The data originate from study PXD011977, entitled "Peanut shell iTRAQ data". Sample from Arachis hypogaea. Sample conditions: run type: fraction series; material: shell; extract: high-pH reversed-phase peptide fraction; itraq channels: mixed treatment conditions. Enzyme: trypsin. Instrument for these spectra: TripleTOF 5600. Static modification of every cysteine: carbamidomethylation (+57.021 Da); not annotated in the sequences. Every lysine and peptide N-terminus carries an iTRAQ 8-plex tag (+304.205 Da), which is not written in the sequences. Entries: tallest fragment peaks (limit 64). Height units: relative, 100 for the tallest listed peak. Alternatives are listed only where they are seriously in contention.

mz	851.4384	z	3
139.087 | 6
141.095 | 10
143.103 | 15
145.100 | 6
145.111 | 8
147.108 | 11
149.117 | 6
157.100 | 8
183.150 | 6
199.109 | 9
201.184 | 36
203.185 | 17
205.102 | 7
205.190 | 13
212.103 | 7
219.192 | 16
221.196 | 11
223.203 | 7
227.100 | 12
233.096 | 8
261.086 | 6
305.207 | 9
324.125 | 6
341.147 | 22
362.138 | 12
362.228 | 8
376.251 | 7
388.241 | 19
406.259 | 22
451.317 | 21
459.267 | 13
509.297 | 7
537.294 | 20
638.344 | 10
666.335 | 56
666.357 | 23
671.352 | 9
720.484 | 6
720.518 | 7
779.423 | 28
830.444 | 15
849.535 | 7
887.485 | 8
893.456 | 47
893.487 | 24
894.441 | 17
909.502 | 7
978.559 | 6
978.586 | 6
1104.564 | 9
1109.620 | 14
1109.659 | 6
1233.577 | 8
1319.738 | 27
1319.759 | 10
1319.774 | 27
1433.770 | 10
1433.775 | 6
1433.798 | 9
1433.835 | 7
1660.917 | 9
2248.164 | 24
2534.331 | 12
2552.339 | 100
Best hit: TMEINPENPIMEELRK (99%)
Mods: only the fixed ones; Formula: C96[13C]14H186N28[15N]2O34S2; Precursor mass error: -26.1 ppm; Cleavages seen: 12 of 15; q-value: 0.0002; Observed mass: 2551.293 Da
Assigned peaks: y(1) at 451.32 | y(3) at 720.52 | y(4) at 849.54 | y(5) at 978.59 | y(6) at 1109.62 | y(8) at 1319.76 | y(9) at 1433.80 | y(11)²⁺ at 830.44 | y(12)²⁺ at 887.49 | b(1) at 406.26 | b(2) at 537.29 | b(3) at 666.34 | b(4) at 779.42 | b(5) at 893.46 | b(8) at 1233.58 | a(2) at 509.30 | a(3) at 638.34 | p at 2552.34 | NPE internal at 341.15 | cleaved tag at 305.21